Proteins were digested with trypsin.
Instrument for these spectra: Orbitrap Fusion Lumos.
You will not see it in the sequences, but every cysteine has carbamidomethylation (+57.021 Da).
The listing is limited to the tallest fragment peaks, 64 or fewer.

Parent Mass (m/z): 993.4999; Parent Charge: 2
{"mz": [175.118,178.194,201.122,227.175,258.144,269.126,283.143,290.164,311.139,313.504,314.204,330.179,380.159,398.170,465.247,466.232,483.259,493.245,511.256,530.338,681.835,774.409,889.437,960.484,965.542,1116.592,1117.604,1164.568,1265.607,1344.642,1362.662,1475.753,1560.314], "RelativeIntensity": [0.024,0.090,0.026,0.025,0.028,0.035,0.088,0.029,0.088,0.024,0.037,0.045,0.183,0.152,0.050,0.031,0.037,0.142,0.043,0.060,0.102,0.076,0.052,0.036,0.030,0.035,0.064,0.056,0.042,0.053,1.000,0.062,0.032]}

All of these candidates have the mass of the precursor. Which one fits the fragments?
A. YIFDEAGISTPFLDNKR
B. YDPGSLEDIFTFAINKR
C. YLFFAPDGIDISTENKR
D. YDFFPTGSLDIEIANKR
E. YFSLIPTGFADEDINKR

Candidate E. Matching the b and y ions to the spectrum gives 1 for A, 2 for B, 1 for C, 1 for D and 12 for E.

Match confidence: near certain
Peak annotations: y(12) (1362.662), b(3)-H2O (380.159), b(3) (398.170), b(4)-H2O (493.245), y(12)^2 (681.835), b(2) (311.139), a(2) (283.143), y(6) (774.409), y(13) (1475.753), y(4) (530.338), y(10) (1164.568), y(12)-H2O (1344.642), y(7) (889.437), b(4) (511.256), y(11) (1265.607), int. SLI (314.204), a(4) (483.259), int. SL (201.122), int. LI (227.175), y(1) (175.118)